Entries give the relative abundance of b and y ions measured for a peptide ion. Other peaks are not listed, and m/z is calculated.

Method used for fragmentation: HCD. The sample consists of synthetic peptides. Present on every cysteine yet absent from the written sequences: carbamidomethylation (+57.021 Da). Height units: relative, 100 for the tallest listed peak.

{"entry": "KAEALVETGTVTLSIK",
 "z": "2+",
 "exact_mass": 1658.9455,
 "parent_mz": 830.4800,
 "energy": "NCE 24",
 "moz": [147.11, 200.14, 260.20, 329.18, 347.23, 400.22, 460.31, 513.30, 561.36, 600.83, 612.37, 700.89, 741.41, 757.43, 761.48, 766.43, 818.50, 842.46, 899.48, 919.55, 1000.53, 1048.59, 1099.60, 1147.66, 1200.65, 1260.74, 1313.73, 1331.78, 1400.76, 1460.82, 1513.85, 1531.86],
 "y": [20, 11, 10, 20, 27, 20, 6, 58, 19, 8, 66, 7, 28, 4, 8, 7, 37, 22, 4, 45, 6, 100, 15, 89, 8, 35, 14, 20, 9, 17, 6, 25],
 "ion": ["y1", "b2", "y2", "b3", "y3", "b4", "y4", "b5", "y5", "b12^2", "b6", "b14^2", "b7", "b15^2", "y7", "y15^2", "y8", "b8", "b9", "y9", "b10", "y10", "b11", "y11", "b12", "y12", "b13", "y13", "b14", "y14", "b15", "y15"]}

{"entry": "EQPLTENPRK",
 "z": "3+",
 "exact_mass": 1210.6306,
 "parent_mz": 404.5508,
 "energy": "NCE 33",
 "moz": [147.11, 258.11, 372.70, 400.27, 429.25, 477.77, 514.31, 643.35, 744.40, 857.48],
 "y": [19, 11, 14, 24, 19, 51, 32, 17, 100, 44],
 "ion": ["y1", "b2", "y6^2", "y3", "y7^2", "y8^2", "y4", "y5", "y6", "y7"]}

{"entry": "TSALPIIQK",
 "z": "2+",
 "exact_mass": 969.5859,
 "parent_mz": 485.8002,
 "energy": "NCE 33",
 "moz": [147.11, 189.09, 260.12, 275.17, 299.70, 356.24, 373.21, 388.26, 501.34, 583.34, 598.39, 711.48, 782.51, 869.55],
 "y": [6, 18, 27, 17, 10, 1, 2, 26, 5, 1, 100, 16, 22, 8],
 "ion": ["y1", "b2", "b3", "y2", "y5^2", "y6^2", "b4", "y3", "y4", "b6", "y5", "y6", "y7", "y8"]}

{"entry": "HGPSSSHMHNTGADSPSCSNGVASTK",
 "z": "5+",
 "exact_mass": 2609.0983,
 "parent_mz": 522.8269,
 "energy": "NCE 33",
 "moz": [147.11, 195.09, 248.16, 281.66, 335.19, 345.65, 358.15, 379.17, 391.83, 406.23, 410.84, 411.17, 434.52, 462.22, 466.20, 472.86, 479.70, 501.87, 505.30, 534.22, 536.72, 553.24, 554.26, 562.32, 563.23, 587.25, 615.76, 651.28, 676.36, 690.30, 702.61, 708.79, 752.31, 763.39, 821.34, 844.35, 923.43, 958.39, 1010.46],
 "y": [14, 22, 18, 2, 30, 6, 10, 2, 12, 73, 21, 20, 17, 5, 6, 91, 14, 97, 14, 9, 20, 5, 8, 61, 5, 13, 22, 31, 33, 4, 5, 100, 63, 42, 10, 6, 12, 3, 4],
 "ion": ["y1", "b2", "y2", "y6^2", "y3", "b7^2", "b10^3", "b4", "b11^3", "y4", "b12^3", "b8^2", "b13^3", "y9^2", "b5", "b14^3", "b9^2", "b15^3", "y5", "b16^3", "b10^2", "b6", "y11^2", "y6", "b17^3", "b11^2", "b12^2", "b13^2", "y7", "b7", "b21^3", "b14^2", "b15^2", "y8", "b8", "b17^2", "y9", "b9", "y10"]}

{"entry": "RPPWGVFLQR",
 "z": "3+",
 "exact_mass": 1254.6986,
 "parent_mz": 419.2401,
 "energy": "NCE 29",
 "moz": [175.12, 208.63, 254.16, 269.15, 282.17, 297.66, 303.18, 347.20, 351.21, 416.26, 420.73, 537.29, 563.33, 594.31, 662.40, 693.38, 719.42, 840.45, 905.50],
 "y": [16, 1, 23, 1, 9, 4, 29, 3, 3, 50, 1, 7, 100, 90, 7, 24, 23, 5, 3],
 "ion": ["y1", "y3^2", "b2", "b4^2", "y4^2", "b5^2", "y2", "b6^2", "b3", "y3", "b7^2", "b4", "y4", "b5", "y5", "b6", "y6", "b7", "y7"]}

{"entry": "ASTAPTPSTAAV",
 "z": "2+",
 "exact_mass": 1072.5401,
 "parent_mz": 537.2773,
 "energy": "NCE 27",
 "moz": [118.09, 189.12, 260.12, 331.16, 428.21, 545.29, 626.31, 743.39, 814.43, 885.43, 956.47],
 "y": [76, 100, 23, 44, 28, 98, 41, 76, 20, 33, 34],
 "ion": ["y1", "y2", "b3", "b4", "b5", "y6", "b7", "y8", "y9", "b10", "b11"]}

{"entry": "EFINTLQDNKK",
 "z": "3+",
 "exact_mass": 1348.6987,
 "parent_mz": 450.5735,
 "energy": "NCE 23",
 "moz": [147.11, 195.13, 252.64, 275.21, 277.12, 316.67, 373.21, 389.25, 390.20, 423.74, 480.76, 504.28, 537.30, 605.29, 610.84, 632.34, 718.38, 745.42, 846.47, 960.51],
 "y": [1, 1, 1, 1, 2, 2, 7, 2, 1, 21, 100, 3, 54, 1, 3, 9, 1, 5, 3, 1],
 "ion": ["y1", "y3^2", "y4^2", "y2", "b2", "y5^2", "y6^2", "y3", "b3", "y7^2", "y8^2", "y4", "y9^2", "b5", "y10^2", "y5", "b6", "y6", "y7", "y8"]}